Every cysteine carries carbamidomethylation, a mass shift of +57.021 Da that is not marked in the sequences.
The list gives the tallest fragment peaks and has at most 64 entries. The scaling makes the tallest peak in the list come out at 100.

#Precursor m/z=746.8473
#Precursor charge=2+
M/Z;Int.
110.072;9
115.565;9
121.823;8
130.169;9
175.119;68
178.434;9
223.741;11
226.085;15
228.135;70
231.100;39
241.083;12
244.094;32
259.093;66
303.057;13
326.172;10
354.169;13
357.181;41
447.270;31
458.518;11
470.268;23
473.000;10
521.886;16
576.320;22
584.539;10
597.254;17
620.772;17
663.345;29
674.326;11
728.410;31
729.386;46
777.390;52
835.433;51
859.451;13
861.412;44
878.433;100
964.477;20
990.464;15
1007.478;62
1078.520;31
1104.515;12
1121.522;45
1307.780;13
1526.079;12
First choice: EELNETNSETK[Carbamyl]R, probability 90%
Modified residues: carbamylation on K11
Theoretical neutral mass: 1491.6801 Da
Precursor mass error: -0.1 ppm
Share of listed intensity explained: 62%
Backbone bonds with an ion: 8 of 11
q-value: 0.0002
Organism: Enterobacter cloacae
Fragment annotation:
878.433 y7+
228.135 internal-LN
175.119 y1+
259.093 b2+
1007.478 y8+
777.390 y6+
1121.522 y9+
861.412 y7-NH3+
357.181 internal-ELN
231.100 a2+
244.094 internal-NE
447.270 y3+
663.345 y5+
597.254 b5-H2O+
226.085 internal-NE-H2O
354.169 b3-H2O+
241.083 b2-H2O+

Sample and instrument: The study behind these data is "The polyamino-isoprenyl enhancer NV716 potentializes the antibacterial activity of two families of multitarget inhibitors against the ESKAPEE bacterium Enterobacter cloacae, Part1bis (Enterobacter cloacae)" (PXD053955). The sample material stems from Enterobacter cloacae. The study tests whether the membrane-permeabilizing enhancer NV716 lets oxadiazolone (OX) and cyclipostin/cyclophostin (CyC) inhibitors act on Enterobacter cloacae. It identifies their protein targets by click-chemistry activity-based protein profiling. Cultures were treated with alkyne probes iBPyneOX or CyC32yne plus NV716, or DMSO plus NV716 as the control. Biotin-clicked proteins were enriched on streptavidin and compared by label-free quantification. Peptides were produced with trypsin as the protease. Mass spectrometer used: Q Exactive Plus. The software merged each recognised isotope cluster into one peak at charge 1.